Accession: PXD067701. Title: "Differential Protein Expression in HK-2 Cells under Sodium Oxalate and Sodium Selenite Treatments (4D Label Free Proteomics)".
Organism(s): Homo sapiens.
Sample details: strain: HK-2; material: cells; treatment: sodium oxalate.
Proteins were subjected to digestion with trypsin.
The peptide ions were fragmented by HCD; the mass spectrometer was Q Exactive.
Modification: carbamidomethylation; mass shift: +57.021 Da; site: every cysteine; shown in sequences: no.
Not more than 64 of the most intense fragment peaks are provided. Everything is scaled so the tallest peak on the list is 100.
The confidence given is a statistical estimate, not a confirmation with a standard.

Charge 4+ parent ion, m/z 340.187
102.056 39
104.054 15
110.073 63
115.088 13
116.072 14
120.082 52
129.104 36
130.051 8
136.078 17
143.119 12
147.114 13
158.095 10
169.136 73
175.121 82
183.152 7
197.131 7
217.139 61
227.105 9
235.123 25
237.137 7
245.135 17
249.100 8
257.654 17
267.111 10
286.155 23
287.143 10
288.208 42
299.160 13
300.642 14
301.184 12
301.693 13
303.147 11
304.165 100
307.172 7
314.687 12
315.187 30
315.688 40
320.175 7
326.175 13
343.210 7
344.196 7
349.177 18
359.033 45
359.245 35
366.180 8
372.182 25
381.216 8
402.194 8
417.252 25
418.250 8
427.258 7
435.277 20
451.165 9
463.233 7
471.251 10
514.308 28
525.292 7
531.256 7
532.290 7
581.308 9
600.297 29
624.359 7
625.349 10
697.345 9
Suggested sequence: LMPHHVEPLER
Match probability: 99%
Also possible: none
Mods: none
Monoisotopic mass: 1356.6972 Da
Explained intensity: 45%
Cleavages seen: 5 of 10
Organism: Homo sapiens
Cleavage: one end was not made by the enzyme
Fragment ions: 102.056: immonium E, 104.054: immonium M, 110.073: immonium H, 158.095: y1-NH3, 175.121: y1, 217.139: a2, 245.135: b2, 257.654: y4^2+, 286.155: y2-H2O, 287.143: y2-NH3, 304.165: y2, 326.175: internal-VEP, 366.180: internal-HVE, 372.182: internal-PHH, 417.252: y3, 463.233: internal-HVEP, 471.251: b8^2+, 514.308: y4, 600.297: internal-PHHVE, 625.349: y5-H2O